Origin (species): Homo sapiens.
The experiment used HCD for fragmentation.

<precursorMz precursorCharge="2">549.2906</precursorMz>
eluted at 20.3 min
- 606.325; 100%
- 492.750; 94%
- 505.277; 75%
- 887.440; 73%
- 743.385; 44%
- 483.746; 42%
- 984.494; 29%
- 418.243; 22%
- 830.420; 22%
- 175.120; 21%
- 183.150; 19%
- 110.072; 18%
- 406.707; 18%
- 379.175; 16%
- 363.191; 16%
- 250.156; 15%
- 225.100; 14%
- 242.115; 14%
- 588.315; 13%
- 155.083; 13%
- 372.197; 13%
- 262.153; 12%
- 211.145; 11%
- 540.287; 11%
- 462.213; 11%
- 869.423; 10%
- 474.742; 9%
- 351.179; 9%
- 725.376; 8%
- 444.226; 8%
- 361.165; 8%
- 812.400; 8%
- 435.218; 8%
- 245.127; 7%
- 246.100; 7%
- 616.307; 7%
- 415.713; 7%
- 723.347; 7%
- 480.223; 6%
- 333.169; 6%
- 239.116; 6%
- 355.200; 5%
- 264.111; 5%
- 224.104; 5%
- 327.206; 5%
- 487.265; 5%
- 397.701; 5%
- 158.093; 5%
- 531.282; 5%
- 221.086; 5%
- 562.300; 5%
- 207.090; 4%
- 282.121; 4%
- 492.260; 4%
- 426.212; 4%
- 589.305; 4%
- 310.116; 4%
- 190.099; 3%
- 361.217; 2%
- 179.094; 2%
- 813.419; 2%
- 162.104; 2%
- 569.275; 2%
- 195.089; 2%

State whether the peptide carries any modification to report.
Nope.

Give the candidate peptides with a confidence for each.
IPGSHTSGVSR
P(correct): 99%
Alternatives: n/a

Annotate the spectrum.
110.072: immonium H; 155.083: internal PG; 158.093: y1-NH3; 175.120: y1; 183.150: a2; 207.090: internal SH-H2O; 211.145: b2; 224.104: internal PGS-H2O; 225.100: internal SH; 239.116: internal HT; 242.115: internal PGS; 245.127: y2-NH3; 250.156: b3-H2O; 262.153: y2; 264.111: internal GSH-H2O; 282.121: internal GSH; 327.206: a4; 355.200: b4; 363.191: y7-H2O++; 372.197: y7++; 379.175: internal PGSH; 406.707: y8-H2O++; 415.713: y8++; 418.243: y4; 435.218: y9-H2O++; 444.226: y9++; 480.223: internal PGSHT; 483.746: y10-H2O++; 487.265: y5-H2O; 492.260: b5; 492.750: y10++; 505.277: y5; 540.287: p-H2O++; 588.315: y6-H2O; 606.325: y6; 725.376: y7-H2O; 743.385: y7; 812.400: y8-H2O; 830.420: y8; 869.423: y9-H2O; 887.440: y9; 984.494: y10

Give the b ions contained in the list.
b2, b4 and b5.

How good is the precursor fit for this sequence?
The calculated value is m/z 549.2885, and the resulting error is +3.8 ppm.

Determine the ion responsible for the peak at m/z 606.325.
Ion y6 is the peak at m/z 606.325: the last 6 residues (TSGVSR), charge 1+.

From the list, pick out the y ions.
y1, y2, y4, y5, y6, y7, y8, y9 and y10.